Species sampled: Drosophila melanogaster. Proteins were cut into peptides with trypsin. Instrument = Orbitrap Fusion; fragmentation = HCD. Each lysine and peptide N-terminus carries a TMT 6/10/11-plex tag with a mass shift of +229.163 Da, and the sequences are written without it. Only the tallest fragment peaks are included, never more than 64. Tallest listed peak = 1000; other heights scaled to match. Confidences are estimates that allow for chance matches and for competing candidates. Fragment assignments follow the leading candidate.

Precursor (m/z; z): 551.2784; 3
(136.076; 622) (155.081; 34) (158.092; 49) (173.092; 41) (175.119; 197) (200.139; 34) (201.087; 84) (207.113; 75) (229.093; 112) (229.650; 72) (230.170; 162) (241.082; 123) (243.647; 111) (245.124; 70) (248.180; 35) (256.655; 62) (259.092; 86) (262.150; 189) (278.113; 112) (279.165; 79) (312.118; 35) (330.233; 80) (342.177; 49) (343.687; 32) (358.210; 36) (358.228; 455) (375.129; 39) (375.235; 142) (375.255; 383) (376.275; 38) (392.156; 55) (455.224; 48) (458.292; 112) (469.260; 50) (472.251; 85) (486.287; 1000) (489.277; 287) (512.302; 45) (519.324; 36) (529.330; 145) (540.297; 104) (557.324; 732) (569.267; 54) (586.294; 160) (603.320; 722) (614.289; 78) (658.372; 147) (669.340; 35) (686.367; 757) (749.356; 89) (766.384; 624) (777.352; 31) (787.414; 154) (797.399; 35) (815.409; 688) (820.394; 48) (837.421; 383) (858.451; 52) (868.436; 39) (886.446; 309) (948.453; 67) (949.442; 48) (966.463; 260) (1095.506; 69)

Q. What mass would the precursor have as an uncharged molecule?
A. 1650.813 Da, calculated as (m/z − 1.00728) × 3.

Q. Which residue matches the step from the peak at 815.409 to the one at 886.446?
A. The difference is 71.037, which corresponds to alanine (A), residue mass 71.037.

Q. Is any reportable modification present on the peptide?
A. No modifications to list.

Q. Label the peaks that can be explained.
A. 175.119 -> y1 | 262.150 -> y2 | 375.235 -> y3 | 489.277 -> y4 | 603.320 -> y5 | 766.384 -> y6 | 837.421 -> y7 | 966.463 -> y8 | 1095.506 -> y9 | 358.228 -> b1 | 486.287 -> b2 | 557.324 -> b3 | 686.367 -> b4 | 815.409 -> b5 | 886.446 -> b6 | 158.092 -> y1-17 | 245.124 -> y2-17 | 358.210 -> y3-17 | 472.251 -> y4-17 | 586.294 -> y5-17 | 749.356 -> y6-17 | 820.394 -> y7-17 | 948.453 -> y8-18 | 949.442 -> y8-17 | 469.260 -> b2-17 | 540.297 -> b3-17 | 669.340 -> b4-17 | 797.399 -> b5-18 | 868.436 -> b6-18 | 330.233 -> a1 | 458.292 -> a2 | 529.330 -> a3 | 658.372 -> a4 | 787.414 -> a5 | 858.451 -> a6 | 173.092 -> AE-28 internal | 201.087 -> AE internal | 229.093 -> NN internal | 241.082 -> EE-18 internal | 259.092 -> EE internal | 278.113 -> YN internal | 342.177 -> NNL internal | 392.156 -> YNN internal | 136.076 -> imm(Y) | 230.170 -> whole tag

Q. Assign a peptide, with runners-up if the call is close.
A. QQAEEAYNNLSR (secure)

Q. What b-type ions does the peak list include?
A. b1, b2, b3, b4, b5 and b6.

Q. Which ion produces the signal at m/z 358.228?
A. That's b1 at m/z 358.228, in other words the first residue (Q), charge 1+.

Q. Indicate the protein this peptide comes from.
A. FI07923p (Karybeta3, Q9VN44), residues 24 to 35.